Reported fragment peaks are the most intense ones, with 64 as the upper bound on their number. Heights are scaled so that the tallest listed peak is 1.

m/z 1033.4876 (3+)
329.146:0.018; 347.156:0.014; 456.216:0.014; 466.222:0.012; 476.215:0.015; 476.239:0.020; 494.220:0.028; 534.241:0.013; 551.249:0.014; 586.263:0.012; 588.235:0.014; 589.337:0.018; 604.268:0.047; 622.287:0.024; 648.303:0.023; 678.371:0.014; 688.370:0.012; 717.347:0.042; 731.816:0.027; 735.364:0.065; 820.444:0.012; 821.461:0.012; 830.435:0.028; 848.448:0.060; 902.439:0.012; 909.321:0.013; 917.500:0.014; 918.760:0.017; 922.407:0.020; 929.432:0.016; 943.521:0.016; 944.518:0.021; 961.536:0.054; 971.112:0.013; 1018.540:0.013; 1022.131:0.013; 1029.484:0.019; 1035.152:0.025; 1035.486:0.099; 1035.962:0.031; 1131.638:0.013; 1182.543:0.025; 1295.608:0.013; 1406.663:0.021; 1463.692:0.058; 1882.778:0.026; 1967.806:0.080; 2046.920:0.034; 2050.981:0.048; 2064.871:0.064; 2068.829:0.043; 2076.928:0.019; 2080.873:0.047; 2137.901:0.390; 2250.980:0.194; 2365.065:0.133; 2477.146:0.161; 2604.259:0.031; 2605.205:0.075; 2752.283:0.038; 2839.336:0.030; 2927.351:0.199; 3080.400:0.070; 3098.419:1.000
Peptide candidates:
#1 TASSFQLLLGLSSDTDREDC(+57.02)VSLM(+15.99)DGHK | 0.90
Modified residues: carbamidomethylation on C20 and oxidation on M24; Chemical formula: C128H208N36O49S2; Calculated monoisotopic mass: 3097.4332 Da; Error: +2.5 ppm; Share of listed intensity explained: 73%; Bond coverage: 13 of 27; Order not shown by the fragments: T1-A2, S12-D16, R17-C20, V21-M24, D25-K28
Annotation: 329.146: b_4-H2O, 347.156: b_4, 456.216: y_4, 476.215: b_5-H2O, 494.220: b_5, 604.268: b_6-H2O, 622.287: b_6, 717.347: b_7-H2O, 731.816: y_12++, 735.364: b_7, 830.435: b_8-H2O, 848.448: b_8, 902.439: y_8, 943.521: b_9-H2O, 944.518: b_9-NH3, 961.536: b_9, 1018.540: b_10, 1131.638: b_11, 1182.543: y_21++, 1463.692: y_26++, 1967.806: y_17, 2080.873: y_18, 2137.901: y_19, 2250.980: y_20, 2365.065: b_22-H2O, 2477.146: y_22, 2605.205: y_23, 2752.283: y_24, 2839.336: y_25, 3098.419: parent

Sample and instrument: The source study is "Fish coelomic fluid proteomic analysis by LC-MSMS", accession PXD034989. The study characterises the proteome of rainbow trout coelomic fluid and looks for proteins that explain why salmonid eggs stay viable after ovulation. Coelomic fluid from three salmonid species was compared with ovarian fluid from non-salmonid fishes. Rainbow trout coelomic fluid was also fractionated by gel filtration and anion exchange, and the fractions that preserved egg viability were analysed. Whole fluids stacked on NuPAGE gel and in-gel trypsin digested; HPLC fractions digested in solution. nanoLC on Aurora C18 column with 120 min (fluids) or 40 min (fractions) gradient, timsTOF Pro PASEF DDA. The peptides come from proteins digested with trypsin. The mass spectrometer was timsTOF Pro.